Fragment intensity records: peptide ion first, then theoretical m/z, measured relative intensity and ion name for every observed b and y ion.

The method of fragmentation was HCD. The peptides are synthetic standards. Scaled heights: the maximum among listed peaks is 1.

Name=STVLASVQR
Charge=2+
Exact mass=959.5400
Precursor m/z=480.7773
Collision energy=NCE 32
m/z,INTENSITY,Ion
175.119,0.190,y1
189.087,0.170,b2
288.155,0.100,b3
303.178,0.030,y2
401.239,0.030,b4
402.246,0.060,y3
472.277,0.030,b5
489.278,0.410,y4
560.315,1.000,y5
673.399,0.850,y6
772.468,0.280,y7

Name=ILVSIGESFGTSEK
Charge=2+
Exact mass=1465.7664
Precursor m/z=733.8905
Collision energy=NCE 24
m/z,INTENSITY,Ion
147.113,0.040,y1
227.175,0.800,b2
276.155,0.010,y2
326.244,0.200,b3
363.187,0.050,y3
413.276,0.180,b4
464.235,0.030,y4
521.257,0.080,y5
526.360,0.050,b5
527.756,0.050,y10^2
571.272,0.030,y11^2
583.381,0.020,b6
620.806,0.210,y12^2
668.325,0.060,y6
677.348,0.040,y13^2
712.424,0.010,b7
755.357,0.170,y7
799.456,0.010,b8
884.400,0.140,y8
941.421,1.000,y9
1054.505,0.220,y10
1141.537,0.700,y11
1191.626,0.040,b12
1240.606,0.500,y12
1353.690,0.030,y13

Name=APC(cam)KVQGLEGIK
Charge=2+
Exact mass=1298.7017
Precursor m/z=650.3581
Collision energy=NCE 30
m/z,INTENSITY,Ion
147.113,0.340,y1
169.097,0.130,b2
260.197,0.040,y2
317.218,0.220,y3
329.128,0.230,b3
427.731,0.050,b8^2
446.261,0.100,y4
457.223,0.140,b4
486.298,0.040,y9^2
520.763,0.060,b10^2
556.291,0.130,b5
566.313,0.320,y10^2
614.840,1.000,y11^2
616.366,0.200,y6
684.350,0.100,b6
744.425,0.260,y7
843.493,0.570,y8
854.455,0.080,b8
971.588,0.270,y9
983.498,0.060,b9
1040.519,0.110,b10
1131.619,0.260,y10
1153.603,0.090,b11

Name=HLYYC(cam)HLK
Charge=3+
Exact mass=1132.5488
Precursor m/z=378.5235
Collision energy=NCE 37
m/z,INTENSITY,Ion
147.113,0.180,y1
199.132,0.020,y3^2
251.150,1.000,b2
260.197,0.120,y2
279.147,0.030,y4^2
397.256,0.100,y3
414.214,0.190,b3
557.286,0.080,y4
577.277,0.040,b4
720.350,0.050,y5
737.308,0.030,b5
883.413,0.020,y6

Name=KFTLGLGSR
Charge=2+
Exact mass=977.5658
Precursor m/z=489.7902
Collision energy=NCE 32
m/z,INTENSITY,Ion
175.119,0.040,y1
276.171,0.120,b2
319.172,0.060,y3
377.218,0.030,b3
432.257,0.050,y4
489.278,0.450,y5
602.362,0.290,y6
660.408,0.010,b6
703.410,1.000,y7
850.478,0.720,y8